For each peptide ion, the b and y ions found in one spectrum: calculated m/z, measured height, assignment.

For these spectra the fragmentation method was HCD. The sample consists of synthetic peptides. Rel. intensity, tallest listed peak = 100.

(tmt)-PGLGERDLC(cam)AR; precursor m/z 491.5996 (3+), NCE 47
175.119 100 y1
246.156 23 y2
327.223 2 b1
384.244 100 b2
395.703 8 y6++
406.187 31 y3
420.250 7 b6++
477.764 52 b7++
488.735 3 y8++
497.328 28 b3
519.271 61 y4
534.306 4 b8++
554.350 24 b4
573.788 5 y10++
614.321 4 b9++
634.298 25 y5
683.393 10 b5

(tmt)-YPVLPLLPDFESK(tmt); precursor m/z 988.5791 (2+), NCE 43
376.276 19 y1
393.234 100 b1
463.308 37 y2
476.253 1 y6++
490.286 31 b2
589.355 52 b3
592.350 10 y3
702.439 26 b4
739.419 27 y4
799.492 2 b5
854.446 4 y5
912.576 6 b6
951.498 46 y6
1025.660 2 b7
1064.583 7 y7
1177.667 1 y8
1274.719 10 y9

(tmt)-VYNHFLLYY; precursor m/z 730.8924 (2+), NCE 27
345.145 8 y2
372.206 26 b4++
445.740 59 b5++
458.229 2 y3
502.282 100 b6++
558.824 80 b7++
606.345 6 b3
640.355 14 b8++
743.404 15 b4
890.472 7 b5
1003.556 7 b6
1116.640 4 b7

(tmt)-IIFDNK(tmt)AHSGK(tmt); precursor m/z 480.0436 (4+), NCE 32
329.198 21 y4++
343.254 9 b1
364.716 3 y5++
376.276 6 y1
400.580 27 y7+++
433.297 36 y2
456.338 21 b2
466.615 18 b8+++
495.626 12 b9+++
520.329 100 y3
525.640 6 y10+++
543.345 6 y6++
595.371 52 b6++
603.407 6 b3
630.889 91 b7++
657.388 15 y4
699.419 3 b8++
718.434 21 b4

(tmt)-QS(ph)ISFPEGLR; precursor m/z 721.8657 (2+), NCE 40
175.119 93 y1
288.203 3 y2
345.224 100 y3
358.229 60 b1
474.267 4 y4
525.227 3 b2
571.320 42 y5
718.388 16 y6
805.420 26 y7
872.412 2 b5
918.504 24 y8

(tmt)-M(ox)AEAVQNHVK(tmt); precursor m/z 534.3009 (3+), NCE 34
306.705 37 y3++
363.727 15 y4++
376.276 100 y1
377.206 3 b1
427.756 6 y5++
448.243 3 b2
475.344 96 y2
477.290 3 y6++
512.809 6 y7++
563.779 14 b8++
577.285 10 b3
612.403 28 y3
612.849 7 y9++
613.313 3 b9++
648.322 31 b4
726.446 18 y4
747.391 19 b5
854.505 4 y5
875.449 8 b6
989.492 12 b7

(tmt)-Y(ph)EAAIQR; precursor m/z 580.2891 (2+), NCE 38
175.119 100 y1
303.178 25 y2
416.262 16 y3
473.200 9 b1
487.299 11 y4
558.336 21 y5
602.242 22 b2
673.280 43 b3
687.378 10 y6
744.317 98 b4
857.401 50 b5
985.459 26 b6